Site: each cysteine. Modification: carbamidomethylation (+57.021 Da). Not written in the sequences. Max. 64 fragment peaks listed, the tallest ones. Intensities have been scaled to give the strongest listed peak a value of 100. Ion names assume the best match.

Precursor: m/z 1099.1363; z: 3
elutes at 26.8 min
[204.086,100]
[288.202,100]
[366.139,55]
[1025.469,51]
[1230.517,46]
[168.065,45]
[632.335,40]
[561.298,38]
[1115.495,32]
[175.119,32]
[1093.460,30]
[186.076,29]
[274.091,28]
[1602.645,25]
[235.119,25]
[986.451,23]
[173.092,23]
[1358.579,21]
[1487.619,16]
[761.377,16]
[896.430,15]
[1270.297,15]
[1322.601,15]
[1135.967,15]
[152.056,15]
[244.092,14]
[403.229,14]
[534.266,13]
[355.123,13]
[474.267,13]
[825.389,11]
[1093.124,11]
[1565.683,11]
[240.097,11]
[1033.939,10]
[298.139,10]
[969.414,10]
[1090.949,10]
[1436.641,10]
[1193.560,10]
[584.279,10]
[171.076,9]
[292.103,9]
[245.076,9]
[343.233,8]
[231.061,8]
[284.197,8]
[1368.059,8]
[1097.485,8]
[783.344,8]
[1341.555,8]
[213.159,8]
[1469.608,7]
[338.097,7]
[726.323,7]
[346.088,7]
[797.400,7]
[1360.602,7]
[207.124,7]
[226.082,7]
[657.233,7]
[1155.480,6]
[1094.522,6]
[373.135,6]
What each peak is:
173.092	b2
175.119	y1
207.124	internal PH-CO
226.082	internal N(-nh3)GA
235.119	internal PH
244.092	internal EN
245.076	internal DE
288.202	y2
298.139	internal AEP
355.123	internal EN(-nh3)GA
373.135	internal ENE
403.229	y3
474.267	y4
534.266	internal PHVAE
561.298	y5
632.335	y6
726.323	b7
761.377	y7
783.344	b15^2+
797.400	a8
825.389	b8
896.430	b9
969.414	b18^2+
986.451	y10
1025.469	b10
1090.949	b20^2+
1093.124	precursor-H2O^3+
1093.460	precursor-NH3^3+
1097.485	y11-H2O
1115.495	y11
1135.967	y21^2+
1155.480	b21^2+
1193.560	b12
1230.517	y12
1322.601	b13
1341.555	y13-NH3
1358.579	y13
1368.059	b26^2+
1436.641	b14
1469.608	y14-H2O
1487.619	y14
1565.683	b15
1602.645	y15
Possible sequences:
1. TAMSTPHVAEPAENEQDEQDEN(-nh3)GAEASADLR (prob. 70%)
Observed mass: 3294.387 Da

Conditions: Proteins were cut into peptides with trypsin. The fragmentation method was HCD.